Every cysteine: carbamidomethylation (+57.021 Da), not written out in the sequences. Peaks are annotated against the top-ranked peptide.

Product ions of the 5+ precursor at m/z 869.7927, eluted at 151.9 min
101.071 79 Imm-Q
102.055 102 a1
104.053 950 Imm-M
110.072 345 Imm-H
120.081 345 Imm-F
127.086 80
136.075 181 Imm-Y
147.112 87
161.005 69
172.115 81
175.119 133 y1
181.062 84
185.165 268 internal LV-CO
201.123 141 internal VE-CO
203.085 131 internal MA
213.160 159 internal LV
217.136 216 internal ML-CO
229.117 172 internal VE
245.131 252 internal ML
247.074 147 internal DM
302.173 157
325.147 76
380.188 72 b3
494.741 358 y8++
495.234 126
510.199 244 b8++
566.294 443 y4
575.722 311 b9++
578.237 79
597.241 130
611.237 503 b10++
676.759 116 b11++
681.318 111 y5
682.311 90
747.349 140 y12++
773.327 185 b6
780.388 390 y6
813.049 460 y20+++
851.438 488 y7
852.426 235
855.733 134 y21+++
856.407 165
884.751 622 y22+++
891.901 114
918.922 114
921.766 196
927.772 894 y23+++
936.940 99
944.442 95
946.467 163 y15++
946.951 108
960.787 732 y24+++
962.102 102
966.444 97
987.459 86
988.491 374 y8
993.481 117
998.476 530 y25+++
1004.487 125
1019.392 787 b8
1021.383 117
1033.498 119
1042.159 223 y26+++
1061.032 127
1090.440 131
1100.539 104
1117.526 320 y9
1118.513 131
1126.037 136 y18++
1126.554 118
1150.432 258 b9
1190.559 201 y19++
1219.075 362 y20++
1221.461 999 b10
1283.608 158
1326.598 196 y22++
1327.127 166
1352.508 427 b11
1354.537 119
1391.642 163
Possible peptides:
1) ELHDMFMDMAMLVESQGEMIDRIEYNVEHAVDYVER	0.99
Modified residues: none | Formula: C186H286N48O62S5 | Monoisotopic mass: 4343.9306 Da | Precursor error: -0.8 ppm | Explained intensity: 78% | Bond coverage: 22 of 35 | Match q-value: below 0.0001 | Protein match: Syntaxin-1A (Stx1a, O35526) | Organism: Mus musculus | Measured neutral mass: 4343.927 Da

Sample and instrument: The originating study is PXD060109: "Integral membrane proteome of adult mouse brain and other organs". Organism: Mus musculus. Recorded for this sample: genotype: wild type; material: forebrain; extract: integral membrane fraction (carbonate-extracted); time: adult. Enzyme: trypsin.